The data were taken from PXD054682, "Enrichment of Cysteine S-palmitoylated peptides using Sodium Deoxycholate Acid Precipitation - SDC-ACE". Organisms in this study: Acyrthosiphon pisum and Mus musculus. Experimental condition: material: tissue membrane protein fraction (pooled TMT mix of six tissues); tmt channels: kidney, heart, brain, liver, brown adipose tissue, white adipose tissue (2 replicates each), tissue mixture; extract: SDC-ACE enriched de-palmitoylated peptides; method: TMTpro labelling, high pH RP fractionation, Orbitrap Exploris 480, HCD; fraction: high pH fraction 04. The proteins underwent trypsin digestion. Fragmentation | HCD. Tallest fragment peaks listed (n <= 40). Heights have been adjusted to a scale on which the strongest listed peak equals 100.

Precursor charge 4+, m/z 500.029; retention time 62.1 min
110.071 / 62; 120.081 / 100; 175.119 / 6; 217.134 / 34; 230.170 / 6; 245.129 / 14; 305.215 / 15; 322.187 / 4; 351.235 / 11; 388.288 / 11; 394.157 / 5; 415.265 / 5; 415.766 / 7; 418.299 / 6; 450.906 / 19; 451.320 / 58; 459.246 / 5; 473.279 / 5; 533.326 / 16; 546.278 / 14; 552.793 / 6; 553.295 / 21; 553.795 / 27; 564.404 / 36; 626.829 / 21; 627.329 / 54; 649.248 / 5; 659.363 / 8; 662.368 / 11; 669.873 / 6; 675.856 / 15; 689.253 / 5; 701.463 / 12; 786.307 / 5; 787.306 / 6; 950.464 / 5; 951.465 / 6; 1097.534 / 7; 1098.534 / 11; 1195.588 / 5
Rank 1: [TMTpro]-LDEEDK[TMTpro]LSHFR 99%
Modified residues: a TMTpro tag on the N-terminus and a TMTpro tag on K6
Monoisotopic mass: 1996.0875 Da
Bond coverage: 8 of 10
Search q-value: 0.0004
Source protein: Kynureninase (Kynu, Q9CXF0)
Protein positions: 33-43
Residues the ladder does not order: E4-K6
Peak labels: 120.081 Imm-F; 110.071 Imm-H; 533.326 b2; 305.215 cleaved tag; 546.278 y4; 662.368 b3; 659.363 y5; 669.873 b6 2+; 418.299 b1; 175.119 y1; 459.246 y3; 322.187 y2